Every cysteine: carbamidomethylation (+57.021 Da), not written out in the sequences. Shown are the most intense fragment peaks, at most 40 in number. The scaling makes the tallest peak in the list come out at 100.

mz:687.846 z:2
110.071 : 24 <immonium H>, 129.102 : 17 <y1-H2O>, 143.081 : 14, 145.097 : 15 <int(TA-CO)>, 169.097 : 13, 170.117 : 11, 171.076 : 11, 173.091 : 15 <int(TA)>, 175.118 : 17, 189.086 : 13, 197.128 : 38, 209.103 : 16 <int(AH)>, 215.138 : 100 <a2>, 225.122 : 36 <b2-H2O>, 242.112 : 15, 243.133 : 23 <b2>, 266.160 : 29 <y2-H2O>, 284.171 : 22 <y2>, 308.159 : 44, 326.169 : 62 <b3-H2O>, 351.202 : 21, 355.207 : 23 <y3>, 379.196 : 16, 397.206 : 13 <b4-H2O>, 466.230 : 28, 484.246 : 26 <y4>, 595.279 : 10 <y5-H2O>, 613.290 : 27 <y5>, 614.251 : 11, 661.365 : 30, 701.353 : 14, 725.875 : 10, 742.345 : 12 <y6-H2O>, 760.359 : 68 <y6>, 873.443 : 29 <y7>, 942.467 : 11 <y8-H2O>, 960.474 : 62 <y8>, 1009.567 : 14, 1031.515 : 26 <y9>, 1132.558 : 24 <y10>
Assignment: ELTASLFEEAHK, 99%
Molecular formula: C61H95N15O21
Theoretical neutral mass: 1373.6827 Da
Matched intensity: 68%
Backbone bonds with an ion: 9 of 11
Measured neutral mass: 1373.677 Da
Order not fixed by the main ion series: E1-L2, H11-K12

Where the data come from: This sample is of Homo sapiens origin. The fragmentation method was HCD.